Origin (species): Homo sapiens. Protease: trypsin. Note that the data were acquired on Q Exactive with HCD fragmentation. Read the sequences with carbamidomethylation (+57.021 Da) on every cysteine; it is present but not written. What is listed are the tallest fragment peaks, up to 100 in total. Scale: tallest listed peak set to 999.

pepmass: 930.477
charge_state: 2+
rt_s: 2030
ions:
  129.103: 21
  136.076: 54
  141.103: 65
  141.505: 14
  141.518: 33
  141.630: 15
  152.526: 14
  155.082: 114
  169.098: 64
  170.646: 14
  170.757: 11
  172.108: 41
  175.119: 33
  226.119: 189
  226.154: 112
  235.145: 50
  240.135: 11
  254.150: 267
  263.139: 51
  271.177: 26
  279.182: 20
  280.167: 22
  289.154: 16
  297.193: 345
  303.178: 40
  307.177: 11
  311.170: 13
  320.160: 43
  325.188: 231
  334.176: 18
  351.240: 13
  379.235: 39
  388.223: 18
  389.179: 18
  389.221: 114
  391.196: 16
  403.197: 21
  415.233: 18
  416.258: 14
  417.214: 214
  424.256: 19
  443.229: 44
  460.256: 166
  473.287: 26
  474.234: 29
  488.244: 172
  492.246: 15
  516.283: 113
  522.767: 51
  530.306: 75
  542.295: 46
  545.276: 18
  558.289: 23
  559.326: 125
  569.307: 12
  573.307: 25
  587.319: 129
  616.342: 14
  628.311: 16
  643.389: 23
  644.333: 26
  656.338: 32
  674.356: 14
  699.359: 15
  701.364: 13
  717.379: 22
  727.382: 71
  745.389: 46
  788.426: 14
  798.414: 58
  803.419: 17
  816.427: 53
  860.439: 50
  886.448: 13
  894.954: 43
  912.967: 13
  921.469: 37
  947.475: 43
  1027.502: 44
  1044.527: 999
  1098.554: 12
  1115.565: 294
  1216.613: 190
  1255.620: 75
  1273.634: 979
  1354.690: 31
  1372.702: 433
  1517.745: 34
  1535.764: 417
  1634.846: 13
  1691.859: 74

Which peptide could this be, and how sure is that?
APGVYVGTAPSGCIGGLGAR (99%)

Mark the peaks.
m/z 136.08: imm. Y
m/z 141.10: a2
m/z 155.08: internal PG
m/z 169.10: b2
m/z 175.12: y1
m/z 226.12: b3
m/z 235.15: internal VY-CO
m/z 254.15: internal PGV
m/z 263.14: internal VY
m/z 297.19: a4
m/z 303.18: y3
m/z 307.18: b4-H2O
m/z 320.16: internal GVY
m/z 325.19: b4
m/z 416.26: y4
m/z 417.21: internal PGVY
m/z 473.29: y5
m/z 516.28: internal PGVYV
m/z 522.77: y11^2+
m/z 530.31: y6
m/z 558.29: y12^2+
m/z 559.33: a6
m/z 569.31: b6-H2O
m/z 573.31: internal PGVYVG
m/z 587.32: b6
m/z 628.31: y14-H2O^2+
m/z 643.39: y7
m/z 727.38: b8-H2O
m/z 745.39: b8
m/z 788.43: a9
m/z 798.41: b9-H2O
m/z 803.42: y8
m/z 816.43: b9
m/z 860.44: y9
m/z 886.45: y19-NH3^2+
m/z 894.95: y19^2+
m/z 921.47: p-H2O^2+
m/z 947.48: y10
m/z 1027.50: y11-NH3
m/z 1044.53: y11
m/z 1115.57: y12
m/z 1216.61: y13
m/z 1255.62: y14-H2O
m/z 1273.63: y14
m/z 1354.69: y15-H2O
m/z 1372.70: y15
m/z 1517.75: y16-H2O
m/z 1535.76: y16
m/z 1634.85: y17
m/z 1691.86: y18

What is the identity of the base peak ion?
Ion: y11. m/z: 1044.527. Corresponds to the last 11 residues (PSGCIGGLGAR), charge 1+.

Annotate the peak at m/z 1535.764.
m/z 1535.764, ion y16, the last 16 residues (YVGTAPSGCIGGLGAR), charge 1+.